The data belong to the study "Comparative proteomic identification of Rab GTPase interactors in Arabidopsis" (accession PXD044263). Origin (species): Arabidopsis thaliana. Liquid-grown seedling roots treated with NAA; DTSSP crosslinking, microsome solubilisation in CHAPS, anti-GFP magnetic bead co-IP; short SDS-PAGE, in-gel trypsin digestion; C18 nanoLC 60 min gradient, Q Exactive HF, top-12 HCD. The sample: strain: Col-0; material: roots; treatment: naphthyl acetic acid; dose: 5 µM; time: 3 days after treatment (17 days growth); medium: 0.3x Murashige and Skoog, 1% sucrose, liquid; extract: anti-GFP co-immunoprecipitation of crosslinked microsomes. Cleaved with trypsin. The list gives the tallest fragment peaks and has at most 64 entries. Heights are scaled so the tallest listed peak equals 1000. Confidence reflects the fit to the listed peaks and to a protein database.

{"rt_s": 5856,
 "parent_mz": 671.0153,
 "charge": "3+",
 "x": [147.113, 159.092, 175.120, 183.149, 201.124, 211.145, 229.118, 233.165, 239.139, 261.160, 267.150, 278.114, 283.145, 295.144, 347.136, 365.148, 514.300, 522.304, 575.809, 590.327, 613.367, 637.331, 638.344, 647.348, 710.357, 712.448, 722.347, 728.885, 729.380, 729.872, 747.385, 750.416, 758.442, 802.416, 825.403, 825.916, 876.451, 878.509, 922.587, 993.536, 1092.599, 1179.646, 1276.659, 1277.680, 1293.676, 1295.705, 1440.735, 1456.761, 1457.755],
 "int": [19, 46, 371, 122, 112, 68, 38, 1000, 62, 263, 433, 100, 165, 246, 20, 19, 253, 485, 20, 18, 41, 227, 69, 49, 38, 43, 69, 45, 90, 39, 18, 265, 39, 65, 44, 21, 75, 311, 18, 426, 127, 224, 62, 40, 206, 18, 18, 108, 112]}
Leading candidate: FIFFYNSVDKLDSFLR
Match confidence: 0.99
Modifications: none | Molecular formula: C98H139N21O25 | Theoretical neutral mass: 2010.0251 Da | Share of listed intensity explained: 80% | Cleavages seen: 12 of 15 | Measured neutral mass: 2010.024 Da | Order not shown by the fragments: F1-I2, S13-L15
Fragment matches:
m/z 175.120: y1 +R
m/z 522.304: y4 +SFL
m/z 637.331: y5 +D
m/z 750.416: y6 +L
m/z 878.509: y7 +K
m/z 993.536: y8 +D
m/z 1092.599: y9 +V
m/z 1179.646: y10 +S
m/z 590.327: y10++
m/z 1293.676: y11 +N
m/z 647.348: y11++
m/z 1456.761: y12 +Y
m/z 728.885: y12++
m/z 802.416: y13++ +F
m/z 261.160: b2 +FI
m/z 1276.659: y11-NH3
m/z 638.344: y11-H2O++
m/z 233.165: a2
m/z 201.124: int. LD-CO
m/z 229.118: int. LD
m/z 267.150: int. FF-CO
m/z 278.114: int. YN
m/z 295.144: int. FF
m/z 347.136: int. YNS-H2O
m/z 365.148: int. YNS
m/z 1457.755: y12 isotope